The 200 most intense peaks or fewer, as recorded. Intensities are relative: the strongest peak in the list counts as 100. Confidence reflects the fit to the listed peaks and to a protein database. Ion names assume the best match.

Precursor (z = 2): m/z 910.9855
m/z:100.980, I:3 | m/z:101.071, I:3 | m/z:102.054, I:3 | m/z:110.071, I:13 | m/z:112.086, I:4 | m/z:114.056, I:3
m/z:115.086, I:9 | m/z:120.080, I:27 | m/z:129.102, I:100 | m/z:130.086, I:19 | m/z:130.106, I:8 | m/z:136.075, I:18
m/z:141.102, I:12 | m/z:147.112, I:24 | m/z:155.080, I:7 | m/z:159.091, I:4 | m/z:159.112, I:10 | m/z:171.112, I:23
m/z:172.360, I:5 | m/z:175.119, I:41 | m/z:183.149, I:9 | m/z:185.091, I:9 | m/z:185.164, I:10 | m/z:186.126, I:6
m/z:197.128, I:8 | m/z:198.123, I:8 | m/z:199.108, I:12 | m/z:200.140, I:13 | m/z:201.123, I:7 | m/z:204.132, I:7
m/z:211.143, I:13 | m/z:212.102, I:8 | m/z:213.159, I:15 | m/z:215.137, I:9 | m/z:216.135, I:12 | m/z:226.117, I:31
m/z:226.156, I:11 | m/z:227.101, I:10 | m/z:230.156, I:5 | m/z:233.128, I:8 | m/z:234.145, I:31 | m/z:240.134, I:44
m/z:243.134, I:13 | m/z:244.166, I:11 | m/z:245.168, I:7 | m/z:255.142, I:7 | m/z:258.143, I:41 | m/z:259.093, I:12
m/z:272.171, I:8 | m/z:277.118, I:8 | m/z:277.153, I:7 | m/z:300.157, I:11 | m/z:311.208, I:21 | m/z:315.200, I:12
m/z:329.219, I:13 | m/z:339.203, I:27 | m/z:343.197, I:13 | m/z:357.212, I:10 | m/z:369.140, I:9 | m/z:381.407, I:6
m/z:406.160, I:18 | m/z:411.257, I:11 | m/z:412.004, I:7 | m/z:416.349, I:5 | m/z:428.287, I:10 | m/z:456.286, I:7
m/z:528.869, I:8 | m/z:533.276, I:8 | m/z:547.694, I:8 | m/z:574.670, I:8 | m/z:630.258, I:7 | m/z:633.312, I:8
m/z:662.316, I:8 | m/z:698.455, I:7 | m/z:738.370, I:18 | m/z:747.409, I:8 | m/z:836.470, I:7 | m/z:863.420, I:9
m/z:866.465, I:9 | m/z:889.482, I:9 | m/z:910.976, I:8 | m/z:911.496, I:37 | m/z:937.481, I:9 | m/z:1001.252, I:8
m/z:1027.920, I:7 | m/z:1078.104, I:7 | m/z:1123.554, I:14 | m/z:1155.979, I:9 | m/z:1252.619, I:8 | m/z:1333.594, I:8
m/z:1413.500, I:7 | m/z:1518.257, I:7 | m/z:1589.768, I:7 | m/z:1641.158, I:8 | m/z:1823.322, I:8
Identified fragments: 102.054 = immonium E; 120.080 = immonium F; 129.102 = y_1-H2O; 130.086 = y_1-NH3; 130.106 = y_1-H2O isotope; 147.112 = y_1; 171.112 = b_2; 216.135 = y_2-H2O; 234.145 = y_2; 240.134 = b_3-H2O; 258.143 = b_3; 300.157 = int. LEG; 315.200 = y_3-H2O; 329.219 = a_4; 339.203 = b_4-H2O; 343.197 = int. GSVV; 357.212 = b_4; 406.160 = int. FEE; 428.287 = a_5; 456.286 = b_5; 738.370 = y_6; 866.465 = y_7; 937.481 = y_8; 1123.554 = y_10; 1252.619 = y_11
Candidates, best first:
#1 LGSVVLEGEAKFEEVSK | 99%
Chemical formula: C81H133N19O28; Matched intensity: 43%; Measured neutral mass: 1819.956 Da; Residues whose order the peaks leave open: L1-G2, G8-E9, F12-V15

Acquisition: Conditions of this sample: run type: standard. The technique used to fragment the peptides was HCD. No biological sample was used; the peptides were synthesised.